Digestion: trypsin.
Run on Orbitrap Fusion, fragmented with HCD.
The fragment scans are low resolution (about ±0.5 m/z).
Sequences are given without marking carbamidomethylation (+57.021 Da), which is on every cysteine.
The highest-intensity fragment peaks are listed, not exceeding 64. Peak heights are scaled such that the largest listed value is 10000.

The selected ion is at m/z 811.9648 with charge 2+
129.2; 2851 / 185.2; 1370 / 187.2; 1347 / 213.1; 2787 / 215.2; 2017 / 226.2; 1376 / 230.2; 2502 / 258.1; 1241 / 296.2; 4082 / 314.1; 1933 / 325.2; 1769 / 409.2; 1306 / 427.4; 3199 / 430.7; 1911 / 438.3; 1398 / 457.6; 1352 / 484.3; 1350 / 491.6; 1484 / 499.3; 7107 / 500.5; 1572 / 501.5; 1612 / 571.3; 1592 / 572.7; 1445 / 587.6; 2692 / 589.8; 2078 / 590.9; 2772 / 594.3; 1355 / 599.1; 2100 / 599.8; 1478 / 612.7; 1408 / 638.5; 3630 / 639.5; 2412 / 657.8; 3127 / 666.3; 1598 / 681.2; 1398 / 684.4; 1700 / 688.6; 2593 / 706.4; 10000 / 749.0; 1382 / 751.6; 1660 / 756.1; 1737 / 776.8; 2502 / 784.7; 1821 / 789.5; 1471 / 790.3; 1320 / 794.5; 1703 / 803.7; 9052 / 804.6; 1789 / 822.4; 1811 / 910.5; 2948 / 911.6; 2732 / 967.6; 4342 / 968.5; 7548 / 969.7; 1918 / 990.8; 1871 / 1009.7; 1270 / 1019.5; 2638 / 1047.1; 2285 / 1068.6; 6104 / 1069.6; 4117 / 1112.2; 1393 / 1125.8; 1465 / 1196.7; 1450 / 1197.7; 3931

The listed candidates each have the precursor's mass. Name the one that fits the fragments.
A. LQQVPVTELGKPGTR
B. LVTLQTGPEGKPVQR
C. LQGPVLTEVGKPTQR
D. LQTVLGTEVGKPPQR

Which one? B, LVTLQTGPEGKPVQR. The counts of b and y ions that match are 1 for A, 12 for B, 2 for C and 4 for D.

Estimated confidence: confident
Annotated peaks: 499.3 = y4, 684.4 = y6, 910.5 = y8, 967.6 = y9, 484.3 = y9(2+), 1068.6 = y10, 1196.7 = y11, 599.1 = y11(2+), 706.4 = y13(2+), 213.1 = b2, 427.4 = b4, 296.2 = b3-H2O, 638.5 = b6-H2O, 185.2 = a2, 500.5 = y4 13C, 1069.6 = y10 13C